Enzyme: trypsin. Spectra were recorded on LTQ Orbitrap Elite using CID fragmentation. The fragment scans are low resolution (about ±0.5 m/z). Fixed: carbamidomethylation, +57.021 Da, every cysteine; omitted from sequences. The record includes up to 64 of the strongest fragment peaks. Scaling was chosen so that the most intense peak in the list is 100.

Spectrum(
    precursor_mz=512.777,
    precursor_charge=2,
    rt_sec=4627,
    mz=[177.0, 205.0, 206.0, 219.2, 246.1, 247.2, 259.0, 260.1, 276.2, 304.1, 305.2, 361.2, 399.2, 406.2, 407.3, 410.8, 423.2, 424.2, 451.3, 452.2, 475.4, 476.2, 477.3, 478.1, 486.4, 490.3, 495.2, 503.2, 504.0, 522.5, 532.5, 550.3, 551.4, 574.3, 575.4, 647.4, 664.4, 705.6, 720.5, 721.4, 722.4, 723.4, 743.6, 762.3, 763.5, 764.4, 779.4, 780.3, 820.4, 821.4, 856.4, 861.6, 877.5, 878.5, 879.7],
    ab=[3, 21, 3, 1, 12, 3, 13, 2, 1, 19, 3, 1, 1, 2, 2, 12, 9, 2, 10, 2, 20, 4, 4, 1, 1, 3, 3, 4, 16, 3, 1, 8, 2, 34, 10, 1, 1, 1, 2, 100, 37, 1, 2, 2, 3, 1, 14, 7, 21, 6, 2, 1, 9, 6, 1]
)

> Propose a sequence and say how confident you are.
FGVFVNDVK
Conf.: very strong

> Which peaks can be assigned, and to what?
246.1 → y_2+
475.4 → y_4+
574.3 → y_5+
721.4 → y_6+
820.4 → y_7+
410.8 → y_7++
877.5 → y_8+
205.0 → b_2+
304.1 → b_3+
451.3 → b_4+
550.3 → b_5+
779.4 → b_7+
177.0 → a_2+
423.2 → a_4+
504.0 → precursor-H2O++
452.2 → b_4+ iso1
476.2 → y_4+ iso1
551.4 → b_5+ iso1
575.4 → y_5+ iso1
722.4 → y_6+ iso1
780.3 → b_7+ iso1
821.4 → y_7+ iso1

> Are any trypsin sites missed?
Missed sites: 0.

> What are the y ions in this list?
y2, y4, y5, y6, y7 and y8.